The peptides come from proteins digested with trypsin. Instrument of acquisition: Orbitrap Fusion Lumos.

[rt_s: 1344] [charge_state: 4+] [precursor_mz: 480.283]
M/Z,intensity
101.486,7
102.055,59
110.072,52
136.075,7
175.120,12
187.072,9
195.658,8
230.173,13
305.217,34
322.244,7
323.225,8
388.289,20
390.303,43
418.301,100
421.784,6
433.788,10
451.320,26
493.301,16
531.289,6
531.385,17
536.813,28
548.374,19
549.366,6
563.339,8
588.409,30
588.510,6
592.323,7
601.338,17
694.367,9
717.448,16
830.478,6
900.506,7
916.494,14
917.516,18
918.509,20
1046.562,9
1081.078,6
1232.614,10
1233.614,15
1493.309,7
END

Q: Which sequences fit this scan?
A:
1. (tmtpro)-IIGEESGSHRPK(tmtpro) (0.99)

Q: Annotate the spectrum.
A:
102.055 → imm(E)
110.072 → imm(H)
187.072 → GE internal
305.217 → tag ion
390.303 → a1
418.301 → b1
451.320 → y1
493.301 → y6 2+
531.385 → b2
536.813 → y7 2+
548.374 → y2
588.409 → b3
592.323 → y8-H2O 2+
601.338 → y8 2+
694.367 → y10 2+
717.448 → b4